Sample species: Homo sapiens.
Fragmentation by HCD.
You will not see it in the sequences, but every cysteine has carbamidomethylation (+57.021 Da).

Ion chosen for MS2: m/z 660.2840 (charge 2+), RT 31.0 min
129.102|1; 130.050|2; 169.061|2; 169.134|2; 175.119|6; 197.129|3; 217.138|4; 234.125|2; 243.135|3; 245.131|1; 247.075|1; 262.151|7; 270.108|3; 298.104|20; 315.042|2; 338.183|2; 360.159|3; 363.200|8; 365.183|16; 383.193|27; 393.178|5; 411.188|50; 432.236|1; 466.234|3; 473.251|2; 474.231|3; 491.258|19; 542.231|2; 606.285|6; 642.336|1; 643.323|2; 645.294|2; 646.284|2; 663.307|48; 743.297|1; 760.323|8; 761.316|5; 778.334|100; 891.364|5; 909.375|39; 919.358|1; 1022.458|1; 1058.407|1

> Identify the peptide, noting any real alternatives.
  [-17.0265]-QGELMDGDQTSR (confidence 0.99)

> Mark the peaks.
169.061 [b2], 175.119 [y1], 217.138 [internal LM-28], 243.135 [internal EL], 245.131 [internal LM], 247.075 [internal MD], 262.151 [y2], 270.108 [a3], 298.104 [b3], 360.159 [internal LMD], 363.200 [y3], 383.193 [a4], 393.178 [b4-18], 411.188 [b4], 473.251 [y4-18], 474.231 [y4-17], 491.258 [y4], 542.231 [b5], 606.285 [y5], 645.294 [y6-18], 646.284 [y6-17], 663.307 [y6], 760.323 [y7-18], 778.334 [y7], 891.364 [y8-18], 909.375 [y8], 1022.458 [y9], 1058.407 [b10]

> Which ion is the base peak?
The peak at m/z 778.334 belongs to y7, i.e. the last 7 residues (DGDQTSR), charge 1+.

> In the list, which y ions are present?
y1, y2, y3, y4, y5, y6, y7, y8 and y9.